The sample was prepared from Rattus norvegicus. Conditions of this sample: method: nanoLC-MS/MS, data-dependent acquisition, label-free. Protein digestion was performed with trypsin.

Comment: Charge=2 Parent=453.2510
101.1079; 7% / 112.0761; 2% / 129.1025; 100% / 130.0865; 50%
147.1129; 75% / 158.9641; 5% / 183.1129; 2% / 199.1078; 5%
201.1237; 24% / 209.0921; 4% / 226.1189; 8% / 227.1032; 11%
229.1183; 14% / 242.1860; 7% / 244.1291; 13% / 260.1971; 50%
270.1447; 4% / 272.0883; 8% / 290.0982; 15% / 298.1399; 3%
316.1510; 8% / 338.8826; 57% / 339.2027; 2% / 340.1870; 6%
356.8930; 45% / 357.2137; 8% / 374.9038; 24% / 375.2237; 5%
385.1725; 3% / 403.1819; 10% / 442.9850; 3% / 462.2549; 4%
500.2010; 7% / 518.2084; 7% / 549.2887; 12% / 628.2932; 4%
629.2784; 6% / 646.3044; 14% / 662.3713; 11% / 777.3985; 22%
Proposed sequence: KDLSSDIK (near certain)
Modified residues: none; Chemical formula: C38H68N10O15; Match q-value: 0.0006; Measured neutral mass: 904.487 Da; Peptide ends: one end was not made by the enzyme
Marked peaks: 129.1025 -> y1-H2O, 147.1129 -> y1, 260.1971 -> y2, 130.0865 -> y1-NH3, 201.1237 -> internal LS, 777.3985 -> y7, 290.0982 -> internal SSD, 646.3044 -> b6, 229.1183 -> internal DL, 244.1291 -> b2, 549.2887 -> y5, 227.1032 -> b2-NH3, 662.3713 -> y6, 403.1819 -> internal DLSS, 226.1189 -> b2-H2O, 272.0883 -> internal SSD-H2O, 316.1510 -> internal DLS, 357.2137 -> b3, 101.1079 -> a1, 242.1860 -> y2-H2O, 340.1870 -> b3-NH3, 629.2784 -> b6-NH3, 375.2237 -> y3, 462.2549 -> y4, 628.2932 -> b6-H2O, 298.1399 -> internal DLS-H2O, 339.2027 -> b3-H2O, 183.1129 -> internal LS-H2O